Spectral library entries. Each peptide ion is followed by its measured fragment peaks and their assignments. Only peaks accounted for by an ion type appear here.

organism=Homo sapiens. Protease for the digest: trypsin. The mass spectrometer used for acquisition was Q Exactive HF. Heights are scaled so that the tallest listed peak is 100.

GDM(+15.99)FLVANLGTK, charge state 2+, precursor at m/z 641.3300
-----
(120.081,32) imm(F)
(129.103,50) y1-18
(130.087,23) y1-17
(147.113,31) y1
(256.092,10) b3-64
(267.116,8) M(+15.99)F-28 internal
(285.156,6) VAN internal
(295.111,7) M(+15.99)F internal
(302.082,8) b3-18
(305.182,31) y3
(320.091,88) b3
(408.196,7) M(+15.99)FL internal
(418.265,21) y4
(439.166,6) a4
(467.159,22) b4
(516.245,12) b5-64
(532.309,23) y5
(603.346,76) y6
(702.415,100) y7
(815.501,55) y8
(962.569,42) y9
-----
Confidence in the match: 0.99

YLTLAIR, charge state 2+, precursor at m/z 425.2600
-----
(136.076,100) imm(Y)
(175.119,12) y1
(249.160,42) a2
(271.177,4) y2-17
(277.155,9) b2
(286.176,5) TLA internal
(334.726,2) y6-18(2+)
(342.214,3) y3-17
(359.241,5) y3
(472.325,14) y4
(573.372,73) y5
(686.458,12) y6
-----
Confidence in the match: 0.90

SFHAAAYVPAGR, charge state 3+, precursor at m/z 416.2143
-----
(110.071,10) imm(H)
(120.081,6) imm(F)
(136.075,24) imm(Y)
(141.102,7) PA-28 internal
(158.092,6) y1-17
(169.097,7) PA internal
(175.119,29) y1
(200.618,34) y4(2+)
(209.103,6) HA internal
(215.113,2) y2-17
(232.140,8) y2
(286.150,3) y3-17
(303.177,25) y3
(351.177,6) HAAA internal
(354.156,3) b3-18
(372.165,13) b3
(382.218,2) y4-18
(383.203,6) y4-17
(400.229,100) y4
(443.204,10) b4
(486.247,3) a5
(514.240,17) b5
(557.283,2) a6
(567.265,2) b6-18
(585.276,27) b6
(720.346,5) a7
(730.329,3) b7-18
(748.339,11) b7
-----
Confidence in the match: 0.99

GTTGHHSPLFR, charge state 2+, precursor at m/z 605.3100
-----
(110.072,30) imm(H)
(141.066,5) b2-18
(158.092,6) y1-17
(175.119,31) y1
(296.135,6) b6(2+)
(369.707,6) y6-18(2+)
(378.712,17) y6(2+)
(426.209,28) a5
(436.194,16) b5-18
(447.242,33) y7(2+)
(454.204,20) b5
(475.751,5) y8(2+)
(526.275,6) y9(2+)
(532.325,41) y4
(563.269,9) a6
(573.254,15) b6-18
(591.262,15) b6
(596.305,51) p-18(2+)
(619.357,92) y5
(678.297,5) b7
(738.410,6) y6-18
(739.391,4) y6-17
(756.416,100) y6
(893.475,5) y7
(950.493,6) y8
-----
Confidence in the match: 0.99